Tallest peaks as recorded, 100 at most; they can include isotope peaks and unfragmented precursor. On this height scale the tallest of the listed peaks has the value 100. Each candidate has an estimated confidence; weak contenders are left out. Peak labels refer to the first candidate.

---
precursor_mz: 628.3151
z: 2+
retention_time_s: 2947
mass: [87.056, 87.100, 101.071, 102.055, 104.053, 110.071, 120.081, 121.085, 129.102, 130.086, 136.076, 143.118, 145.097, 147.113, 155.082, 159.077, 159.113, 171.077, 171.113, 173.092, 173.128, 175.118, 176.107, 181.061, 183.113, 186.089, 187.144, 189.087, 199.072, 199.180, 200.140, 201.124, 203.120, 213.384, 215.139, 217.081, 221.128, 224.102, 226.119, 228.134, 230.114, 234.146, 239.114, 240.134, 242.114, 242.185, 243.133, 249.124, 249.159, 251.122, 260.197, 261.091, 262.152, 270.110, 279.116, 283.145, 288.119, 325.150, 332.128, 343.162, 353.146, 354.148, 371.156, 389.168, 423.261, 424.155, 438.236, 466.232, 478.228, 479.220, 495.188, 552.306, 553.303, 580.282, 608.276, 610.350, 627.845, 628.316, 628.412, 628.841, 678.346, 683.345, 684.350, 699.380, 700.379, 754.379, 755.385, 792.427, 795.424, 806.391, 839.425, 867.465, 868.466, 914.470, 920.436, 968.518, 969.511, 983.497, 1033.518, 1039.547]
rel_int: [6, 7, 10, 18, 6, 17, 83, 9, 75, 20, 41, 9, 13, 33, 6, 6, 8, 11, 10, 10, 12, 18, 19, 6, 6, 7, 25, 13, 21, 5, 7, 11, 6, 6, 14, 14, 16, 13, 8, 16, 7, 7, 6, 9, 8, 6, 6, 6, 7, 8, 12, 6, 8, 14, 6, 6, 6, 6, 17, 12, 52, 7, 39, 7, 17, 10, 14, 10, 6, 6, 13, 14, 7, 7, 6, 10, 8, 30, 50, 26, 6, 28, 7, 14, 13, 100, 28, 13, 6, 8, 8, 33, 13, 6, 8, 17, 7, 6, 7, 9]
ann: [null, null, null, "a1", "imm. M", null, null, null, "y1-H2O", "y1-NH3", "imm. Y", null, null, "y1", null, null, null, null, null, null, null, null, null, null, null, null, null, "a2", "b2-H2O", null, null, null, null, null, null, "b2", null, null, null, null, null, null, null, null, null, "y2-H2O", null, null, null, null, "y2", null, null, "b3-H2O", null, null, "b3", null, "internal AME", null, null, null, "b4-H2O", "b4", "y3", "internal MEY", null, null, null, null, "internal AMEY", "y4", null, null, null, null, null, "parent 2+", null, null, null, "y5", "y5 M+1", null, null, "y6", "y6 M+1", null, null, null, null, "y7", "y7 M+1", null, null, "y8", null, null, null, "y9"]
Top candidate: ESATIAMEYIK, probability 0.99
Matched intensity: 45%
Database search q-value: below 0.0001
Observed mass: 1254.616 Da

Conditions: In terms of species, the sample is from Maribacter sp. MAR_2009_72. Protease: trypsin. Peptides were fragmented with HCD and the spectra were recorded on Q Exactive HF.